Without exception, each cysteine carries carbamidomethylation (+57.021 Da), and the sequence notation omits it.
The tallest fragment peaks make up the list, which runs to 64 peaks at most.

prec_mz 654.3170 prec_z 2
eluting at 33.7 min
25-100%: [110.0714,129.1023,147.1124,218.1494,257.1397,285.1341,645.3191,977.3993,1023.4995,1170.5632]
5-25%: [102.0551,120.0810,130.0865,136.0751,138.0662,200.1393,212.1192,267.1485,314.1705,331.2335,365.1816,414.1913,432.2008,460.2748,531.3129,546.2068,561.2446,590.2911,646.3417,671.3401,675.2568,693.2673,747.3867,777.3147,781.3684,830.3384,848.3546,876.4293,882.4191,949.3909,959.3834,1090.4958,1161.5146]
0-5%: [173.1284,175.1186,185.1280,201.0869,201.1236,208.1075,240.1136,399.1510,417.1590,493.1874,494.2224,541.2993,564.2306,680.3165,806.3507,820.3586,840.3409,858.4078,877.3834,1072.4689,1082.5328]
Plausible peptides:
1. HFFETDAEIAK, 99%
PTMs: none
Error: +0.1 ppm
Intensity explained: 80%
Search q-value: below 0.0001
Protein: Uncharacterized protein (SMACR_00001, A0A8S8ZK00)
Location: 8-18
Protein's organism: Sordaria macrospora
Stretches of unproven order: none
Annotation:
ion	m/z
y1 +K	147.11
y2 +A	218.15
y3 +I	331.23
y4 +E	460.27
y5 +A	531.31
y6 +D	646.34
y7 +T	747.39
y8 +E	876.43
y9 +F	1023.50
y10 +F	1170.56
b2 +HF	285.13
b3 +F	432.20
b4 +E	561.24
b6 +TD	777.31
b7 +A	848.35
b8 +E	977.40
b10 +IA	1161.51
y1-H2O	129.10
y1-NH3	130.09
y2-H2O	200.14
y2-NH3	201.12
b3-H2O	414.19
b7-H2O	830.34
b8-H2O	959.38
b9-H2O	1072.47
a2	257.14
a7	820.36
IA internal	185.13
AE internal	201.09
AEI internal	314.17
ETDA internal	417.16
immonium E	102.06
immonium H	110.07
immonium F	120.08

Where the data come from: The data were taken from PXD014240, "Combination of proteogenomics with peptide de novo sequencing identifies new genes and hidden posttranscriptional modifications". Source organism: Sordaria macrospora. Recorded for this sample: strain: R19027 (wild type); genotype: wild type; genome: PRJNA391581; material: mycelium; time: 7 days; medium: BMM liquid medium; method: trypsin digestion, pH 8. Digestion: trypsin.